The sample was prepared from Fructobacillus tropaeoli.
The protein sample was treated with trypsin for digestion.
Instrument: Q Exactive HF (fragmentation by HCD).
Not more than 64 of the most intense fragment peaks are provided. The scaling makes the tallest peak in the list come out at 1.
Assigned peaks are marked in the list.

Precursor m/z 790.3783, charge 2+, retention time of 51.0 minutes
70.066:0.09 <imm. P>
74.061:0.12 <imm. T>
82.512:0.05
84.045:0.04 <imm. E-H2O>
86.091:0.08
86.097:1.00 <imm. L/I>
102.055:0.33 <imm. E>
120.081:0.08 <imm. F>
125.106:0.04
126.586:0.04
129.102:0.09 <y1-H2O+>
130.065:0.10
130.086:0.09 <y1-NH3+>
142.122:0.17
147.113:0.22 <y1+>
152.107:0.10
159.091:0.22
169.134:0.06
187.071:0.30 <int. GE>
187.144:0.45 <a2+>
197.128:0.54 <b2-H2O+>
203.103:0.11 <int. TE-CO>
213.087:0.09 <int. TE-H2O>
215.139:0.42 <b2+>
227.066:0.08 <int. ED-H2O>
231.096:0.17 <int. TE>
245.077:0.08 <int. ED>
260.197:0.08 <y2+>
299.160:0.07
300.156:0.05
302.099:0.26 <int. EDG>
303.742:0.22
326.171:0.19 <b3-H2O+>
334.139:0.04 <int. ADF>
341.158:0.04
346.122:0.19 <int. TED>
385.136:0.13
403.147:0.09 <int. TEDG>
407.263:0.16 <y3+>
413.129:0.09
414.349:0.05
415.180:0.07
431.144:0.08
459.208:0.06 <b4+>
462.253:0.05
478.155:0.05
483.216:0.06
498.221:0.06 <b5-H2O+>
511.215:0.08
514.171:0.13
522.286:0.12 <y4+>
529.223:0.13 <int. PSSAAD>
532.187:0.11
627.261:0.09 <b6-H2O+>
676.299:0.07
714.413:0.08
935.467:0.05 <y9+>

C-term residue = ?
It is lysine (K).

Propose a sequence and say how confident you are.
LTEDGEPSSAADFIK, 99%